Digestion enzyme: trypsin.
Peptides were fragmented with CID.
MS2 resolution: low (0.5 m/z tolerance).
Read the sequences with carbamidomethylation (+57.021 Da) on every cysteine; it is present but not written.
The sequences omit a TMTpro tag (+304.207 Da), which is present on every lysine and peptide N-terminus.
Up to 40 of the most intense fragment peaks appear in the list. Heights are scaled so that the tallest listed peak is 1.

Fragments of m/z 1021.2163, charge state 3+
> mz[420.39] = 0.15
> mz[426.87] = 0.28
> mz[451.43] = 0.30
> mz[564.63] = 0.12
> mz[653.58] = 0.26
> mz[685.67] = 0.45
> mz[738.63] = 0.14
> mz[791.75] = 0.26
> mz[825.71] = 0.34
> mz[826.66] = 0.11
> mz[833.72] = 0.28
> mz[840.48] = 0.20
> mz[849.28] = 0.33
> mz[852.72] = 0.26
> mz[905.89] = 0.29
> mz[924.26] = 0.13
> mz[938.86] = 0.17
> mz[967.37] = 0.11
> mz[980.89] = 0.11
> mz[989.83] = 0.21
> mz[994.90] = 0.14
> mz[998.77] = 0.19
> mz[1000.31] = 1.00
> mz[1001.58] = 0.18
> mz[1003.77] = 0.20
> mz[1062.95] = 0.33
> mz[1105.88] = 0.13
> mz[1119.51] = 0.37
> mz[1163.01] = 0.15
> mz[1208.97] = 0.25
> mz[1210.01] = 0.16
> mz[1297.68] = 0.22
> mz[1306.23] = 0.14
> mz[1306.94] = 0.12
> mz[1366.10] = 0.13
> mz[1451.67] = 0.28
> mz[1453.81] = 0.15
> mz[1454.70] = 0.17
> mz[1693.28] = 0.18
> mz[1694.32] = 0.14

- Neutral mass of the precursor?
  Computed: 3060.627 Da. Method: (m/z − 1.00728) × 3.

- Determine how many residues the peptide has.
  Residue count: 19.

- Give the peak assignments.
  426.87: b2 2+
451.43: y1
564.63: y2
685.67: b7 2+
738.63: y4
791.75: b9 2+
825.71: y5
826.66: y5 13C
849.28: b10 2+
852.72: b2
905.89: b11 2+
938.86: y6
989.83: b12-H2O 2+
998.77: b12 2+
1062.95: b13 2+
1105.88: y17 2+
1119.51: b14 2+
1163.01: b15 2+
1306.23: b18 2+
1366.10: y9
1693.28: y12
1694.32: y12 13C

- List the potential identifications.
  1. KDPTGM[Oxidation]DPDDIWQLSSSLK (confidence 99%)

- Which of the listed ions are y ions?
  y1, y2, y4, y5, y6, y9, y12 and y17.

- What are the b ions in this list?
  b2, b7, b9, b10, b11, b12, b13, b14, b15 and b18.

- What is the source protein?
  Signal peptidase complex subunit 2 (SPCS2, Q15005), residues 146 to 164.